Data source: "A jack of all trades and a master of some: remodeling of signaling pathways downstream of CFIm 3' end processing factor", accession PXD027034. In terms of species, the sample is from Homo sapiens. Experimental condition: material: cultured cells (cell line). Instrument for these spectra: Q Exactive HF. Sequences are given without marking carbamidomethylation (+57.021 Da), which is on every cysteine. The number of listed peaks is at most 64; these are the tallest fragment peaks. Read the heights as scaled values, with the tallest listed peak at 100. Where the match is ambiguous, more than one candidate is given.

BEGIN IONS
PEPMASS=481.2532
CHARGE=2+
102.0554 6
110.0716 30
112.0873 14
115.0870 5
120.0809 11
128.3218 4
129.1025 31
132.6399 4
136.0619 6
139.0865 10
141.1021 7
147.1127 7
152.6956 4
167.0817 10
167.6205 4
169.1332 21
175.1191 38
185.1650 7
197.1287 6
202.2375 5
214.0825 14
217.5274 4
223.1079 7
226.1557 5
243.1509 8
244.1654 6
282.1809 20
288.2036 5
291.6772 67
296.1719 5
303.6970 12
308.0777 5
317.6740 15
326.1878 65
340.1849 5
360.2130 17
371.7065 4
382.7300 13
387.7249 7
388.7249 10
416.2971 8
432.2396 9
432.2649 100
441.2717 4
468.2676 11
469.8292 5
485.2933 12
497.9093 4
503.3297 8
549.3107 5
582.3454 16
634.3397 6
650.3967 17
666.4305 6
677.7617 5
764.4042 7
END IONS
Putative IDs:
1) VLS(+79.97)PPGRR - confident
Modified residues: phosphorylation on S3 | Elemental formula: C38H69N14O13P | Mass error: +1.3 ppm | Protein match: Thioredoxin reductase 3 (TXNRD3, Q86VQ6) | Position in protein: 30-37 | Precursor neutral mass: 960.492 Da
Ion assignments: 175.1191 [y1] | 485.2933 [y4] | 243.1509 [y4²⁺] | 582.3454 [y5] | 291.6772 [y5²⁺] | 468.2676 [y4-NH3] | 326.1878 [y6-H3PO4²⁺] | 382.7300 [y7-H3PO4²⁺] | 282.1809 [b3-H3PO4] | 185.1650 [a2] | 432.2649 [precursor-H3PO4²⁺] | 112.0873 [Imm-R-NH3]